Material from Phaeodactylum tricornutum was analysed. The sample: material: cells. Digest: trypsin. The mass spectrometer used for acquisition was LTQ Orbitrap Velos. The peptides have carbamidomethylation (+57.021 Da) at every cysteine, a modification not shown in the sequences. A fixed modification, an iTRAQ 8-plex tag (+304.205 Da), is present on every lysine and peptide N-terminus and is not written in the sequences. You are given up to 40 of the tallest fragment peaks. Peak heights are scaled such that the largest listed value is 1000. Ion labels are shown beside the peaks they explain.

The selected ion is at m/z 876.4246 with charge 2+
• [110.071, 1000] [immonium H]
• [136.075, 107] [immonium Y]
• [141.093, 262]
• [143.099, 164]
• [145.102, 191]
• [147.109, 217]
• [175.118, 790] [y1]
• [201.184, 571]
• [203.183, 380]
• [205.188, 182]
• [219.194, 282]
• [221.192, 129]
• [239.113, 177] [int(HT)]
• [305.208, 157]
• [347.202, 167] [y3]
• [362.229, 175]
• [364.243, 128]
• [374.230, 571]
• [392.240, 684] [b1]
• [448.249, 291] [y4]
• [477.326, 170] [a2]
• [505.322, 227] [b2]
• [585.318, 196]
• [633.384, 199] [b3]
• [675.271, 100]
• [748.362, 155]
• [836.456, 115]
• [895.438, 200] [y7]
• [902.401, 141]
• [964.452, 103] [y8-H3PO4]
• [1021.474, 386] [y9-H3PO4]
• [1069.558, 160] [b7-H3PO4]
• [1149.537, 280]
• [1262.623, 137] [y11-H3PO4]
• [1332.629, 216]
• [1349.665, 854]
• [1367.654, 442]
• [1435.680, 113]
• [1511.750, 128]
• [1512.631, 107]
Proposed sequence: SLQGS[Phospho]FYHTATR, confident
Chemical formula: C67[13C]7H115N21[15N]O25P; Explained intensity: 43%; Bonds covered: 7 of 11; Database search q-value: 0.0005; From protein: Lon N-terminal domain-containing protein (PHATRDRAFT_48435, B7G745); Species: Phaeodactylum tricornutum